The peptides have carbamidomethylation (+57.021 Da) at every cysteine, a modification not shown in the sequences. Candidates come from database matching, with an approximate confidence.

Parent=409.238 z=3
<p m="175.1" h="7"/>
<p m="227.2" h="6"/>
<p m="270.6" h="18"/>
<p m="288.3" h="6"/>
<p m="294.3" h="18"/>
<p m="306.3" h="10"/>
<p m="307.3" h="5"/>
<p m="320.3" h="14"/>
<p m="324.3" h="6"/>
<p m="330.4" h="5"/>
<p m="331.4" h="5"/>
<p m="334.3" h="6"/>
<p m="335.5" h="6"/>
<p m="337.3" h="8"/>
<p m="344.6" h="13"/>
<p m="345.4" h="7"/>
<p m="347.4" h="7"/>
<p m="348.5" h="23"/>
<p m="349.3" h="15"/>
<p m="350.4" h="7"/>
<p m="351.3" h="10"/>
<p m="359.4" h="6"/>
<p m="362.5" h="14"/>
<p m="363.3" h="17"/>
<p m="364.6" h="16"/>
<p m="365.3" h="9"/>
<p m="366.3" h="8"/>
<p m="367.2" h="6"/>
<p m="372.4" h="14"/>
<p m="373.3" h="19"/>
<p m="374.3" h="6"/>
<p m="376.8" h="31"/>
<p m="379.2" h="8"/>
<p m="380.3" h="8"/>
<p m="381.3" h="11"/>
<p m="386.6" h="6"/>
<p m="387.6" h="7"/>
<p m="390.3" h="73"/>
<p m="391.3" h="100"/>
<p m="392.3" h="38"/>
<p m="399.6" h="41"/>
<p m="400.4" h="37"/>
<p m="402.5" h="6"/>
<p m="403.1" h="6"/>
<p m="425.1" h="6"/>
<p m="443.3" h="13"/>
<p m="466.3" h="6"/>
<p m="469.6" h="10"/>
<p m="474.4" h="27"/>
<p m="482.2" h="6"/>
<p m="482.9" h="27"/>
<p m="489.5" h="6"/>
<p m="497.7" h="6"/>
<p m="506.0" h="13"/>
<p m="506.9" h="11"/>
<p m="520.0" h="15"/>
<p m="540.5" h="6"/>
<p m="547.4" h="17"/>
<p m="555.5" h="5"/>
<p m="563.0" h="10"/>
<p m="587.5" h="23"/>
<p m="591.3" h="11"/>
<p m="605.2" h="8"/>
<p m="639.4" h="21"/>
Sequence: LVLVNMVYFK, about even
Neutral mass: 1224.692 Da
Explained peaks:
294.3 → y2+ +FK

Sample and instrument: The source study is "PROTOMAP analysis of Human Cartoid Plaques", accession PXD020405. In terms of species, the sample is from Homo sapiens. Experimental condition: material: carotid atherosclerotic plaque tissue; clinical group: carotid atherosclerosis; method: SDS-PAGE in-gel tryptic digest, label-free LC-MS/MS; fraction: gel band 2. Peptides were generated by digestion with trypsin. Frag. method: CID. Expect fragment mass errors of up to 0.5 m/z.